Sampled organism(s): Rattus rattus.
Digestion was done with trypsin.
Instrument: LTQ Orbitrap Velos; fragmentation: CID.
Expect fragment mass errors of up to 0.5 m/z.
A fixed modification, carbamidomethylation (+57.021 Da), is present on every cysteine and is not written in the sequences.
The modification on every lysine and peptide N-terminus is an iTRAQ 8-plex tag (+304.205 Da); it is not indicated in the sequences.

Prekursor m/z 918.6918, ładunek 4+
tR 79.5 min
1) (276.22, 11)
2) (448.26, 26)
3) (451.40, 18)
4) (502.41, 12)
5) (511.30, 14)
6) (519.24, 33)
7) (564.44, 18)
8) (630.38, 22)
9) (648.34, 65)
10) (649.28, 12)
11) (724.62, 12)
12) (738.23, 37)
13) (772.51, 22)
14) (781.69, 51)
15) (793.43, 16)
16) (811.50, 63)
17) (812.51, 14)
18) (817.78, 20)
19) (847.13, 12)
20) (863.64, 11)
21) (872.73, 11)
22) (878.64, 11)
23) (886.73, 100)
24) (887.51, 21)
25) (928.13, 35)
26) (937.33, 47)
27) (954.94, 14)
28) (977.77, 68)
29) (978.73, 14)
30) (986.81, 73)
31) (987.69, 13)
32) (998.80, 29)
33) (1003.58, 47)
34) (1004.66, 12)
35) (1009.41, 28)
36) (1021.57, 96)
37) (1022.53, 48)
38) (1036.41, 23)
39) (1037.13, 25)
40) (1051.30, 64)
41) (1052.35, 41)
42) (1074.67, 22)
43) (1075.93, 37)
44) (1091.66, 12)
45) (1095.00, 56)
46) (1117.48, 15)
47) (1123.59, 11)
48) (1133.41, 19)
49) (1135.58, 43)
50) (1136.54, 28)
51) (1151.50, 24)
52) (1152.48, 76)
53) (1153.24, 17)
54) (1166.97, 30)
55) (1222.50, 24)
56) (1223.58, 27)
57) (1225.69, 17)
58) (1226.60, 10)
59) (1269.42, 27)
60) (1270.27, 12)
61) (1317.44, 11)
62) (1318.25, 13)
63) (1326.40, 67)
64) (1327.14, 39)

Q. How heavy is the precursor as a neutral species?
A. Multiplying (m/z − 1.00728) by 4 gives a neutral mass of 3670.738 Da.

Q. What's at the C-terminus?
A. That is arginine (R).

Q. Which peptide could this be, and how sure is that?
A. {"SLFGFSGSHSYSPITVESDFSNPLYEAGDTR": "very strong"}

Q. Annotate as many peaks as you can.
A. 276.22 y2 | 448.26 y4 | 511.30 y9²⁺ | 519.24 y5 | 630.38 y6-H2O | 648.34 y6 | 649.28 y6 13C | 738.23 b11²⁺ | 781.69 b12²⁺ | 793.43 y7-H2O | 811.50 y7 | 812.51 y7 13C | 886.73 b14²⁺ | 928.13 b15-H2O²⁺ | 937.33 b15²⁺ | 977.77 b16-H2O²⁺ | 986.81 b16²⁺ | 1021.57 y9 | 1022.53 y9 13C | 1051.30 b17²⁺ | 1095.00 b18²⁺ | 1135.58 y10 | 1136.54 y10 13C | 1152.48 b19²⁺ | 1222.50 y11 | 1225.69 b20²⁺ | 1269.42 b21²⁺ | 1326.40 b22²⁺

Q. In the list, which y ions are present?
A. y2, y4, y5, y6, y7, y9, y10 and y11.

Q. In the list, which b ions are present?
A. b11, b12, b14, b15, b16, b17, b18, b19, b20, b21 and b22.

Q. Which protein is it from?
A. Seizure 6-like protein 2 (Sez6l2, A6I9J3, Rattus norvegicus), residues 887 to 917.

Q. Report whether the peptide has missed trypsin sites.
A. None were missed.